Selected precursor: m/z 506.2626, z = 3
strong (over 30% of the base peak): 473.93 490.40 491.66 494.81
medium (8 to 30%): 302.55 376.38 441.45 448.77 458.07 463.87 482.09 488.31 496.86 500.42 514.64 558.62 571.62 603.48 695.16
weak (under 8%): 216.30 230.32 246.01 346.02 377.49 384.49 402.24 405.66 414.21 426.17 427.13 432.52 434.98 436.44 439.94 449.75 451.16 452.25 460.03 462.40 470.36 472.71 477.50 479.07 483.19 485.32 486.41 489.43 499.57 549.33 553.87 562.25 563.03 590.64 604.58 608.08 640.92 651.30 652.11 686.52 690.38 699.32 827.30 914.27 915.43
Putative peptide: GASSVHC(cam)QSLNK(tmt)
Conf.: 0.99
Formula: C59[13C]4H106N19[15N]O21S
Calculated monoisotopic mass: 1515.7667 Da
Cleavages seen: 9 of 11
Interpreted peaks:
376.38,y1 +K(tmt)
490.40,y2 +N
603.48,y3 +L
302.55,y3^2+
690.38,y4 +S
558.62,y7^2+ +HC(cam)Q
608.08,y8^2+ +V
695.16,y10^2+ +SS
463.87,y10^3+
216.30,b3 +GAS
402.24,b5 +SV
699.32,b7 +HC(cam)
827.30,b8 +Q
414.21,b8^2+
514.64,b10^2+ +SL
571.62,b11^2+ +N
448.77,b9-18^2+
500.42,precursor-18^3+
377.49,y1 13C
604.58,y3 13C

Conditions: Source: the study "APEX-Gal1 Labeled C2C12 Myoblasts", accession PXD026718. The sample originates from Mus musculus. Sample details: strain: C2C12; material: myoblast cells; treatment: APEX-galectin-1 proximity labeling; extract: streptavidin enrichment of biotinylated proteins. The sample was digested using trypsin. The fragmentation method was CID, and the measurements were made on Orbitrap Fusion. Fragment tolerance: 0.5 m/z.